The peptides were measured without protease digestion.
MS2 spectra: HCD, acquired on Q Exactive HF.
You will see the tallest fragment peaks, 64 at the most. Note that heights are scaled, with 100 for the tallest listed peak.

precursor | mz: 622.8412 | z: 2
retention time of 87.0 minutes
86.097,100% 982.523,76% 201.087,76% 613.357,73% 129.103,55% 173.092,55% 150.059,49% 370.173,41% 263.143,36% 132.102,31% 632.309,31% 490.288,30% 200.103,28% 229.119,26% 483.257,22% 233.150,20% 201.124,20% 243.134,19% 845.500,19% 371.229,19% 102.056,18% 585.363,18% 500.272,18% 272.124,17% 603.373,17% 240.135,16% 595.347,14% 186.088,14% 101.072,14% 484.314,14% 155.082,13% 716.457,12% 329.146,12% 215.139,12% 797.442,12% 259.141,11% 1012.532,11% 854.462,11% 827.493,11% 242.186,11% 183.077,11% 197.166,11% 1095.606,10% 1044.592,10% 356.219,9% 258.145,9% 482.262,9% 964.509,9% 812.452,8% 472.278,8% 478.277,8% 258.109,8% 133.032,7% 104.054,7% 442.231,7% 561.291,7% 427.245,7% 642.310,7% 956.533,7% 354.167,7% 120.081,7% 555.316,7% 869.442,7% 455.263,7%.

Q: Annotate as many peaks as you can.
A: 132.102 -> y1; 233.150 -> y2; 490.288 -> y4; 603.373 -> y5; 716.457 -> y6; 845.500 -> y7; 1044.592 -> y9; 201.087 -> b2; 272.124 -> b3; 642.310 -> b6; 1012.532 -> b9; 215.139 -> y2-H2O; 472.278 -> y4-H2O; 585.363 -> y5-H2O; 827.493 -> y7-H2O; 956.533 -> y8-NH3; 478.277 -> y8-H2O++; 183.077 -> b2-H2O; 173.092 -> a2; 329.146 -> internal EAQ; 356.219 -> internal ELL; 442.231 -> internal AQEL; 484.314 -> internal ELLK; 86.097 -> immonium L/I; 101.072 -> immonium Q; 102.056 -> immonium E

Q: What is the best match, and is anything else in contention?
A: AEAQELLKETL (prob. 99%)
Further peaks fit a co-eluting peptide: KEIELPSGQLM/2 at m/z 622.83, with 150.059 -> y1; 258.145 -> b2; 263.143 -> y2; 371.229 -> b3; 500.272 -> b4; 613.357 -> b5; 632.309 -> y6; 797.442 -> b7; 854.462 -> b8; 982.523 -> b9; 1095.606 -> b10